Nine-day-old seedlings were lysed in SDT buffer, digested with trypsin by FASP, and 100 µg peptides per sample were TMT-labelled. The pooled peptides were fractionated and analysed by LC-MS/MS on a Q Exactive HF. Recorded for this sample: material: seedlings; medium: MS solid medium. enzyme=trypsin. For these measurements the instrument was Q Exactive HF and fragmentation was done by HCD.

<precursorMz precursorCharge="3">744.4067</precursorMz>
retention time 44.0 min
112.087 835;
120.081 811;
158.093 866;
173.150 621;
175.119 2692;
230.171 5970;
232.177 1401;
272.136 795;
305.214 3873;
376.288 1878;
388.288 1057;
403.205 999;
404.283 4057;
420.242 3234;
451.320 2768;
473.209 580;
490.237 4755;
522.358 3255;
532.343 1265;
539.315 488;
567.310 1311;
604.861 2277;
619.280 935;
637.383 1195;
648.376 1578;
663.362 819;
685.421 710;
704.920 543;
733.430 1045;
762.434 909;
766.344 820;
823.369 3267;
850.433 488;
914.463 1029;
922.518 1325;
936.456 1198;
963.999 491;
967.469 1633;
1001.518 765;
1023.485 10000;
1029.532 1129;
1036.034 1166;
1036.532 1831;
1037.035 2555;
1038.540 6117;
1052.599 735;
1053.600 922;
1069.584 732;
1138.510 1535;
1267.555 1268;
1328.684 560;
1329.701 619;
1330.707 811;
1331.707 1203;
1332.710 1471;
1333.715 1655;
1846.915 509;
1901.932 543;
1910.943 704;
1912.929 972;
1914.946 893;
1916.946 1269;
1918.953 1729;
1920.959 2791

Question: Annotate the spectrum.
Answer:
175.119  y1 +R
403.205  y4 +GGN
490.237  y5 +S
619.280  y6 +E
766.344  y7 +F
823.369  y8 +G
936.456  y9 +I
1023.485  y10 +S
1138.510  y11 +D
1267.555  y12 +E
850.433  y13²⁺ +K[TMTpro]
914.463  y14²⁺ +Q
404.283  b1 +[TMTpro]-V
532.343  b2 +Q
604.861  b5²⁺ +K[TMTpro]ED
648.376  b6²⁺ +S
704.920  b7²⁺ +I
733.430  b8²⁺ +G
158.093  y1-NH3
272.136  y2-NH3
473.209  y5-NH3
376.288  a1
112.087  immonium R-NH3
120.081  immonium F
305.214  intact tag

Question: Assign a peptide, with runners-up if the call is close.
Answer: [TMTpro]-VQK[TMTpro]EDSIGFESGGNR (very likely, 90%)

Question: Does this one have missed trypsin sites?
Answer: Cleavage did not occur after K3; the total is 1.

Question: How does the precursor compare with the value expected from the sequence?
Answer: m/z (calc) = 744.4019; error = +6.4 ppm.

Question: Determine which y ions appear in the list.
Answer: y1, y4, y5, y6, y7, y8, y9, y10, y11, y12, y13 and y14.